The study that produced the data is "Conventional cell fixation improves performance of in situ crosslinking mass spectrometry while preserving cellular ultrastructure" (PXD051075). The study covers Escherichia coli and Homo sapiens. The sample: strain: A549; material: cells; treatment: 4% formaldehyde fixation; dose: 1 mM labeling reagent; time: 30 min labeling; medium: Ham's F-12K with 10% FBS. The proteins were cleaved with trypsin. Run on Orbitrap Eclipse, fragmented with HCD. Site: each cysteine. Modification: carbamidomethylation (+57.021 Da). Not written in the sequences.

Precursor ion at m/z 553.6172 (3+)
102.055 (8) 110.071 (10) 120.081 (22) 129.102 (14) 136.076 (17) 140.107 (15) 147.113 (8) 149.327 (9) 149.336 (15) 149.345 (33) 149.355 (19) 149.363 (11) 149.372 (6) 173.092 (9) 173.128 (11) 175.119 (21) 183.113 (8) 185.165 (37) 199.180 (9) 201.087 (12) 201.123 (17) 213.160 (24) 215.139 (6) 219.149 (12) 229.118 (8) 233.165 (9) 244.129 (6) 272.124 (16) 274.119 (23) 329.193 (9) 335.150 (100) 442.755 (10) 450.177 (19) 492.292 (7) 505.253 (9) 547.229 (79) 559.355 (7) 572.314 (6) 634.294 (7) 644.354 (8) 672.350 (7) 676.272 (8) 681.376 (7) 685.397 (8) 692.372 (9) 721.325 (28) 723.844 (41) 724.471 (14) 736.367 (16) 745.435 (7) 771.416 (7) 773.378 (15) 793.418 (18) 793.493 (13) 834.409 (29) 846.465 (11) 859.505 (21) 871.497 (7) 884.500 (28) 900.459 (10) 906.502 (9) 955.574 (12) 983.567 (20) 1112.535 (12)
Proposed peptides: {"IVLRLECVEPN[Deamidated]CR": 0.99}
Modifications: deamidation on N11; Precursor error: +1.1 ppm; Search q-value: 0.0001; Order not fixed by the main ion series: L3-E6
Fragment assignments: 175.119 = y1, 335.150 = y2, 450.177 = y3, 547.229 = y4, 274.119 = y4^2+, 676.272 = y5, 723.844 = y11^2+, 773.378 = y12^2+, 213.160 = b2, 724.471 = b6, 884.500 = b7, 442.755 = b7^2+, 983.567 = b8, 492.292 = b8^2+, 233.165 = b4-NH3^2+, 185.165 = a2, 955.574 = a8, 201.123 = int VE-CO, 229.118 = int VE, 102.055 = immonium E